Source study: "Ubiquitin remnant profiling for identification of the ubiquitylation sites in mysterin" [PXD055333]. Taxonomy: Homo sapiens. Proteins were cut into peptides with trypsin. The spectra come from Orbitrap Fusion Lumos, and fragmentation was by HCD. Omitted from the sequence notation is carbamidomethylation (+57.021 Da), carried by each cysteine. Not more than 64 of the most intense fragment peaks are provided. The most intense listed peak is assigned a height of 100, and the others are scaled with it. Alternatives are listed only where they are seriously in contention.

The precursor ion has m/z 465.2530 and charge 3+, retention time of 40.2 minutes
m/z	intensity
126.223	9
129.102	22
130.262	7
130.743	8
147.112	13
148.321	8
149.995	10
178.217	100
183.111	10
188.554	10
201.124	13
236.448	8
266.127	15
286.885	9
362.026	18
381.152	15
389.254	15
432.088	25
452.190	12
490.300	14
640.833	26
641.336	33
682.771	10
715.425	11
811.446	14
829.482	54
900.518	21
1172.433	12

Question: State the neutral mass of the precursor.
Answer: Computed: 1392.737 Da. Method: (m/z − 1.00728) × 3.

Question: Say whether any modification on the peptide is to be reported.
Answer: Yes, as follows: a diglycine remnant of ubiquitin on K11.

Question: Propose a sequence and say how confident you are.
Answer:
1. LDGAHAPELTK[+114.0429]K (firm)

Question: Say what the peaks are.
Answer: 829.482 y6+, 641.336 y11++ iso1, 640.833 y11++, 129.102 y1-H2O+, 900.518 y7+, 381.152 int(DGAH), 389.254 y2+, 266.127 int(GAH), 490.300 y3+, 201.124 a2+, 147.112 y1+

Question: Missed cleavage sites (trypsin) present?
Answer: Zero missed sites.

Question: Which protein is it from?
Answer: Glutaredoxin-3 (GLRX3, O76003), residues 100 to 111.